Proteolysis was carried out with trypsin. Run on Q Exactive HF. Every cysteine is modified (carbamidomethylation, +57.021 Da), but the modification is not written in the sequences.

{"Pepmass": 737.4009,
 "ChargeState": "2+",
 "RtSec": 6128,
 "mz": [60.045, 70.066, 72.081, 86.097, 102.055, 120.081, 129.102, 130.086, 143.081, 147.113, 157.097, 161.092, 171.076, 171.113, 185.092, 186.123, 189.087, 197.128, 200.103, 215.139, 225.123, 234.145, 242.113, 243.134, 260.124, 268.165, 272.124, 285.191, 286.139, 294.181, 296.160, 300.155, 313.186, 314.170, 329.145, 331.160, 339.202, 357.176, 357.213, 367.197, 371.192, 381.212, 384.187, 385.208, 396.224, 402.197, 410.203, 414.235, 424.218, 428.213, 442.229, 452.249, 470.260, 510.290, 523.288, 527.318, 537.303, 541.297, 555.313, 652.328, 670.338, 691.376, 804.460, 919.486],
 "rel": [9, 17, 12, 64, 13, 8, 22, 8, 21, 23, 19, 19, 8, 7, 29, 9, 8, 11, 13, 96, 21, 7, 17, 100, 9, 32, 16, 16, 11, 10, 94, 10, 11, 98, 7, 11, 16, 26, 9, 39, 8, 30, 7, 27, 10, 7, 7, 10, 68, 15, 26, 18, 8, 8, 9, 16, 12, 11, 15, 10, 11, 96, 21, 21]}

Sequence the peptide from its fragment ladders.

A precursor at m/z 737.4009 with charge 2+ means a neutral mass of 1472.787 Da.

The y ions, taken from the C-terminus, build up from water plus a proton (19.018):
y1 147.113: +128.095 = K
y2 294.181: +147.068 = F
y3 381.212: +87.031 = S
y4 452.249: +71.037 = A
y5 523.288: +71.039 = A
y7 691.376: +168.088 = a gap that fits A + P (order open)
y8 804.460: +113.084 = L/I
y9 919.486: +115.026 = D
Whole peptide (MH+) minus the last y ion: 554.31 = an unassigned stretch

b series, read from the N-terminus, starting from a proton (1.007):
b2 243.134: +242.127 = a gap that fits E + L/I, or K + N (order open)
b3 314.170: +71.036 = A
b4 385.208: +71.038 = A
b5 442.229: +57.021 = G
b6 555.313: +113.084 = L/I
b7 670.338: +115.025 = D

From these steps alone: [gap 242.127]AAGLDL[gap 168.088]AASFK. L is written for L/I.

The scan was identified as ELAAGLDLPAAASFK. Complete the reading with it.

The gap of 242.127 is EL, calculated 242.127.
The gap of 168.088 is PA, calculated 168.090.
Calculated mass 1472.787 Da; observed 1472.787 Da.

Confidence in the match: 99%
Matched peaks:
b2: 243.134
b3: 314.170
y7: 691.376
a2: 215.139
b3-H2O: 296.160
b5-H2O: 424.218
Imm-L/I: 86.097
b4-H2O: 367.197
y3: 381.212
b4: 385.208
int(AGLD): 357.176
b5: 442.229
y1: 147.113
y1-H2O: 129.102
y8: 804.460
y9: 919.486
int(AA): 143.081
b2-H2O: 225.123
y4: 452.249
Imm-P: 70.066
a6: 527.318
b6: 555.313
a1: 102.055
int(AAG): 200.103
b6-H2O: 537.303
int(LAAG): 313.186
int(GLD): 286.139
b7: 670.338
a5: 414.235
y2: 294.181
b7-H2O: 652.328
a4: 357.213
y5: 523.288
Imm-S: 60.045
y1-NH3: 130.086
Imm-F: 120.081
int(GL): 171.113